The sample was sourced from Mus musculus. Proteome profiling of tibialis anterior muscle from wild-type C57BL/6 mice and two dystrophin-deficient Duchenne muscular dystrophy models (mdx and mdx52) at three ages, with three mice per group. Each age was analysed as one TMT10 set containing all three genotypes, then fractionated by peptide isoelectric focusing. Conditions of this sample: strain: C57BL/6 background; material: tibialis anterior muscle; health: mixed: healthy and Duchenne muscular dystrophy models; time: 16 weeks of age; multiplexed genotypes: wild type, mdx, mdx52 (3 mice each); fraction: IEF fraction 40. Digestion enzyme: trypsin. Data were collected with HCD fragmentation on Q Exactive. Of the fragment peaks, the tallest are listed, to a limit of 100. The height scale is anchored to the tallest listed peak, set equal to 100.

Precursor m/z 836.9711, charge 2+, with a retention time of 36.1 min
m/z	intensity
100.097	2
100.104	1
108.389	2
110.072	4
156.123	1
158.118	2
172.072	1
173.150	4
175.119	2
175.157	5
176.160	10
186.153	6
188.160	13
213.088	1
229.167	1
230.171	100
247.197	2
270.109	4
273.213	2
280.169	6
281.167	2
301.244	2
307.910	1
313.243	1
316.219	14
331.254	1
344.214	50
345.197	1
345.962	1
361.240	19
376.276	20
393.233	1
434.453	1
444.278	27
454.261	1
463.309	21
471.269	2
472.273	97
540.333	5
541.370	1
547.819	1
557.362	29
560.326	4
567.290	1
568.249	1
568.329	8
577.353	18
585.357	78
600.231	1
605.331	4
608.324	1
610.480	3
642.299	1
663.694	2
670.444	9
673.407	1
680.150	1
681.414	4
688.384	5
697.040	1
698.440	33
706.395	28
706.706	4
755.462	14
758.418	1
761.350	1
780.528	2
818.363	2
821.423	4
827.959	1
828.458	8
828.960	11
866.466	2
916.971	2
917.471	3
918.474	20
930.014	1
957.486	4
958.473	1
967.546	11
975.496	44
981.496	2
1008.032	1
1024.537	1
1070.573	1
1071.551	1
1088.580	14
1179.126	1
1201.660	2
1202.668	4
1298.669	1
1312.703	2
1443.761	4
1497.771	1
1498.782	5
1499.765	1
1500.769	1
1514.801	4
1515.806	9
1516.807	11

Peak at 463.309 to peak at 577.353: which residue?
Subtraction gives 114.044, which matches the residue mass of asparagine (N) (114.043).

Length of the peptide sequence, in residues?
Number of residues: 11.

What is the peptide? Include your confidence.
1. (+229.16)-NQLLGPDENSK(+229.16) (99%)

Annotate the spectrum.
213.088 int. PD; 230.171 whole tag; 270.109 int. GPD; 316.219 a(1); 344.214 b(1); 376.276 y(1); 444.278 a(2); 454.261 b(2)-H2O; 463.309 y(2); 472.273 b(2); 557.362 a(3); 560.326 y(3)-NH3; 568.329 b(3)-NH3; 577.353 y(3); 585.357 b(3); 670.444 a(4); 681.414 b(4)-NH3; 688.384 y(4)-H2O; 698.440 b(4); 706.395 y(4); 755.462 b(5); 821.423 y(5); 827.959 parent-H2O++; 828.458 parent-NH3++; 828.960 parent-NH3++ 13C; 918.474 y(6); 957.486 y(7)-H2O; 958.473 y(7)-NH3; 967.546 b(7); 975.496 y(7); 1070.573 y(8)-H2O; 1071.551 y(8)-NH3; 1088.580 y(8); 1201.660 y(9); 1312.703 y(10)-NH3

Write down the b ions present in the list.
b1, b2, b3, b4, b5 and b7.

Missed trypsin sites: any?
None.

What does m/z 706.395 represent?
The identity of the m/z 706.395 peak is y(4): the last 4 residues (ENSK), charge 1+.